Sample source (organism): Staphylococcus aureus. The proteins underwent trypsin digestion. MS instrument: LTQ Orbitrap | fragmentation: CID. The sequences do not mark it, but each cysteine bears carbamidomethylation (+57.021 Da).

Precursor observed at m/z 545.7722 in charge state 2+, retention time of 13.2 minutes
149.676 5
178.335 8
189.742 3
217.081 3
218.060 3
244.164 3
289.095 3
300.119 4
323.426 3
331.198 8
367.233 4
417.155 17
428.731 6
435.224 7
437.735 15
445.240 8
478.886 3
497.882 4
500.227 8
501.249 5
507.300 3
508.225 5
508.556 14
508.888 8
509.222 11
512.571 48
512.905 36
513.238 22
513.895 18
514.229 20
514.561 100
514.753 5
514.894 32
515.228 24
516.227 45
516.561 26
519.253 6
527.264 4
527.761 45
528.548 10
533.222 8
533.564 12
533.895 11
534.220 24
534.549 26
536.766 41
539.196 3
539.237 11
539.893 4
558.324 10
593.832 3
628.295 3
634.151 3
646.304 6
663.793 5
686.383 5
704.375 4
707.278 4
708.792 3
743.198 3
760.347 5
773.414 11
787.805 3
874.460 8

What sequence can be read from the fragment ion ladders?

The precursor at m/z 545.7722 with charge 2+ has a neutral mass of 1089.530 Da.

Reading the y ions from the C-terminus, with water plus a proton (19.018) as the start:
y2 244.164: +225.146 = a gap, perhaps K + P
y3 331.198: +87.034 = S
y4 445.240: +114.042 = N
y5 558.324: +113.084 = L/I
y6 686.383: +128.059 = Q
y7 773.414: +87.031 = S
y8 874.460: +101.046 = T
What is left from the last y ion to MH+: 216.08 = a gap, perhaps D + T, or E + S

b ions read from the N-terminal end; the starting point is a proton (1.007):
b2 217.081: +216.074 = a gap, perhaps D + T, or E + S
b(n) 533.222: +316.141 = a gap, perhaps C(+57.02) + R
b(n) 646.304: +113.082 = L/I
b(n) 760.347: +114.043 = N
Final b -> MH+ less water: 312.18 = an unread stretch

What the steps support is [gap 216.074]TSQLNS[gap 225.146]; they leave the rest open. L = Leu or Ile.

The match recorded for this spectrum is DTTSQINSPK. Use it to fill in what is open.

216.074 Da is DT, whose residues add up to 216.075.
225.146 Da is PK, whose residues add up to 225.148.
The peptide's calculated mass is 1089.530 Da.

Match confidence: confident, 99%
Fragment ions:
p-H2O++: 536.766
y8++: 437.735
y7: 773.414
y5: 558.324
b5: 533.222
y8: 874.460
y4: 445.240
y3: 331.198
b6: 646.304
y8-H2O++: 428.731
b7: 760.347
y6: 686.383
b3-H2O: 300.119
b6-H2O: 628.295
y2: 244.164
b2: 217.081